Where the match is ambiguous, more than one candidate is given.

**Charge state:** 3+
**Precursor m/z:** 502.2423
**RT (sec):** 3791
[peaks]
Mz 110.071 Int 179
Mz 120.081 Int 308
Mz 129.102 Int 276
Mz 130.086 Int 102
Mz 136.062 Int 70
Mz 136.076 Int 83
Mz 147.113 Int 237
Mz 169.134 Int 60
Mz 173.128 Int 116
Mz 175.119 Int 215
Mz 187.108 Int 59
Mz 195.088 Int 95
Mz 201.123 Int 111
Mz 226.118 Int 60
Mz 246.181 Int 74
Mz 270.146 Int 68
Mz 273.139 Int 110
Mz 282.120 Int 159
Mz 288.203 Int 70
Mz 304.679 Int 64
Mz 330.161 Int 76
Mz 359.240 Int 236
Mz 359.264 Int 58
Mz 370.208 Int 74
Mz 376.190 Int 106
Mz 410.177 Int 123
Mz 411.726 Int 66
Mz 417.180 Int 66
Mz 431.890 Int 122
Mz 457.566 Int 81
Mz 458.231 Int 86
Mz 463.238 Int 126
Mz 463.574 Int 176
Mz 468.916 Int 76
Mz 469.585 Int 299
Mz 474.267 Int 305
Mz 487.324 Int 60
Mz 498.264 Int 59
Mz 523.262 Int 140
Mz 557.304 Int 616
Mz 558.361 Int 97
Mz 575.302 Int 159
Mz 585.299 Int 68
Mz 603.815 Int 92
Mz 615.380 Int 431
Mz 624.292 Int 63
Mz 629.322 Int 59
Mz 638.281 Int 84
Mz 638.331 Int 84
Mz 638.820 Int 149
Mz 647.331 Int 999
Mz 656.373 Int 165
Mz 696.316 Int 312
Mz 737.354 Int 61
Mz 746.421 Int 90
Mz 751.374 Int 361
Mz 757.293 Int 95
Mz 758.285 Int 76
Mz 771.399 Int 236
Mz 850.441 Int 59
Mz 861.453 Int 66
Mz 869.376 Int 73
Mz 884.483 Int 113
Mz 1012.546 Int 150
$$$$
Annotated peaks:
* 175.119 = y1+
* 288.203 = y2+
* 359.240 = y3+
* 474.267 = y4+
* 869.376 = y7+
* 624.292 = y10++
* 696.316 = y12++
* 201.123 = b2+
* 523.262 = b5+
* 751.374 = b7+
* 376.190 = b7++
* 850.441 = b8+
* 557.304 = y5-H3PO4+
* 656.373 = y6-H3PO4+
* 771.399 = y7-H3PO4+
* 884.483 = y8-H3PO4+
* 1012.546 = y9-H3PO4+
* 575.302 = y10-H3PO4++
* 603.815 = y11-H3PO4++
* 647.331 = y12-H3PO4++
* 173.128 = a2+
* 469.585 = precursor-H3PO4+++
* 195.088 = internal-GH
* 282.120 = internal-SGH
* 410.177 = internal-SGHQ
* 110.071 = immonium H
Proposed sequence: ISGHQLDVT[+79.9663]DALR, probability 0.99
Molecular formula: C60H102N19O24P | Mass error: -2.1 ppm | Intensity explained: 58% | Cleavages seen: 11 of 12 | From protein: Ribosome hibernation promoting factor (PA4463, Q9HVV5) | Organism: Pseudomonas aeruginosa | Neutral mass: 1503.705 Da | Residues the ladder does not order: H4-Q5

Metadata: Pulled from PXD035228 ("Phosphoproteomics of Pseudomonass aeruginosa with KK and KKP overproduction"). Sampled organism(s): Pseudomonas aeruginosa PAO1. Recorded for this sample: strain: PAO1; genotype: overexpression of pfkA-pfkB-pfpC (KKP) from pHERD20T; treatment: L-arabinose induction; medium: LB with ampicillin. Proteins were cut into peptides with trypsin. MS2 spectra: HCD, acquired on Q Exactive HF.